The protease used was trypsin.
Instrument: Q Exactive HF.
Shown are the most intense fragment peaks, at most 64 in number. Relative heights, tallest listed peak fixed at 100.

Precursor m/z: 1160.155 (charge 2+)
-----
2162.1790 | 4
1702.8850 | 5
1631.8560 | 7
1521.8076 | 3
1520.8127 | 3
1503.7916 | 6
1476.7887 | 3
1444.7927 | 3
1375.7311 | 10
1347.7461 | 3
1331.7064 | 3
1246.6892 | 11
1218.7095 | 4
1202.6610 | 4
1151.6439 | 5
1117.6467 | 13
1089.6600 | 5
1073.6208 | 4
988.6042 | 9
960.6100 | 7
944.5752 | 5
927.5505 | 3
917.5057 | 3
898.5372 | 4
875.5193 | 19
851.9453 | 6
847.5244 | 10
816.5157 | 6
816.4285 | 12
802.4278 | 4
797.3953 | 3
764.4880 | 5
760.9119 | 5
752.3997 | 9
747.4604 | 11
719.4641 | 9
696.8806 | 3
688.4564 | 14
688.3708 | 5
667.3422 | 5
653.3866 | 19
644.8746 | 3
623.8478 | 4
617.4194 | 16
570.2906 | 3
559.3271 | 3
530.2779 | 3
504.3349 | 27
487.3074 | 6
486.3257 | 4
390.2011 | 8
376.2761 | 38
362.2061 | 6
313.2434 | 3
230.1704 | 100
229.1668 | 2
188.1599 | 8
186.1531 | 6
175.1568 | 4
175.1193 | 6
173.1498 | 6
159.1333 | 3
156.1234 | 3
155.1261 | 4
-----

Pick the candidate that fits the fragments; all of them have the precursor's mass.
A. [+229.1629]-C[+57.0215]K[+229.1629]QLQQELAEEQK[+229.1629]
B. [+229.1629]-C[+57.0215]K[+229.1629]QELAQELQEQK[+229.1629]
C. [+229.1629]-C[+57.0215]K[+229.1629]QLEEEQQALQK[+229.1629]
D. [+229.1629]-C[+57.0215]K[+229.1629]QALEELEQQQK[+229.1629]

C
b and y ions with a match: 8 for A, 8 for B, 25 for C and 6 for D.

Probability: 0.99
Annotation: [(230.1704, "tag ion"), (362.2061, "a1"), (376.2761, "y1"), (390.2011, "b1"), (486.3257, "y2-H2O"), (487.3074, "y2-NH3"), (504.3349, "y2"), (617.4194, "y3"), (623.8478, "b6^2"), (688.3708, "b7^2"), (688.4564, "y4"), (719.4641, "a2"), (747.4604, "b2"), (752.3997, "b8^2"), (816.4285, "b9^2"), (816.5157, "y5"), (847.5244, "a3"), (851.9453, "b10^2"), (875.5193, "b3"), (927.5505, "y6-NH3"), (944.5752, "y6"), (960.6100, "a4"), (988.6042, "b4"), (1073.6208, "y7"), (1117.6467, "b5"), (1151.6439, "p-NH3^2"), (1202.6610, "y8"), (1246.6892, "b6"), (1331.7064, "y9"), (1347.7461, "a7"), (1375.7311, "b7"), (1444.7927, "y10"), (1503.7916, "b8"), (1631.8560, "b9"), (1702.8850, "b10")]